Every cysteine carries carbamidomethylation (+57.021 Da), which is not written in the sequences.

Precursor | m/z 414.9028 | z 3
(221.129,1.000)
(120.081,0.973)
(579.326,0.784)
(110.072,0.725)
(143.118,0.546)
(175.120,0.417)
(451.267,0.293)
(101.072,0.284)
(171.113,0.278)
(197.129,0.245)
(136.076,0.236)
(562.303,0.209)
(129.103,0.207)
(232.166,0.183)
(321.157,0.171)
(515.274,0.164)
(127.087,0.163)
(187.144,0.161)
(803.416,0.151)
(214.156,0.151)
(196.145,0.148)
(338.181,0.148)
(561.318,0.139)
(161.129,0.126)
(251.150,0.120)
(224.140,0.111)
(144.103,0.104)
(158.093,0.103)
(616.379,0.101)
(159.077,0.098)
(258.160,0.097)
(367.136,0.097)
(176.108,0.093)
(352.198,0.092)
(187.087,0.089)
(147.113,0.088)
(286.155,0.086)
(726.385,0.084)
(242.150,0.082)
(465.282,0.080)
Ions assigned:
ion	m/z
y1 +R	175.12
y5	579.33
y7 +SH	803.42
b2 +AV	171.11
y1-NH3	158.09
y5-H2O	561.32
y5-NH3	562.30
a2	143.12
Imm-H	110.07
Imm-F	120.08
First choice: AVVAVSHSGFLR (0.90)
PTMs: none
Chemical formula: C56H91N17O15
Mass error: -1.2 ppm
Intensity explained: 46%
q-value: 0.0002
Protein: Phosphoglycerate mutase (NCU05116, Q1K5M3)
Residues: 106-117
Species: Neurospora crassa
Measured neutral mass: 1241.687 Da

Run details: The biological source of the sample is Neurospora crassa. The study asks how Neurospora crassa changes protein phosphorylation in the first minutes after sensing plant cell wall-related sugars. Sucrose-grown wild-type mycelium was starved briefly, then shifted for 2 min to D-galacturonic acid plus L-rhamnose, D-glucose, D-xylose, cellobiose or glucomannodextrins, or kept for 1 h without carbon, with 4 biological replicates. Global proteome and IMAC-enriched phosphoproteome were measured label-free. Recorded for this sample: strain: FGSC 2489; genotype: wild type; medium: Vogel's salts, pre-grown on 2% sucrose; treatment: cellobiose; dose: 0.5%; time: 2 minute. Cleaved with trypsin. For these measurements the instrument was Q Exactive.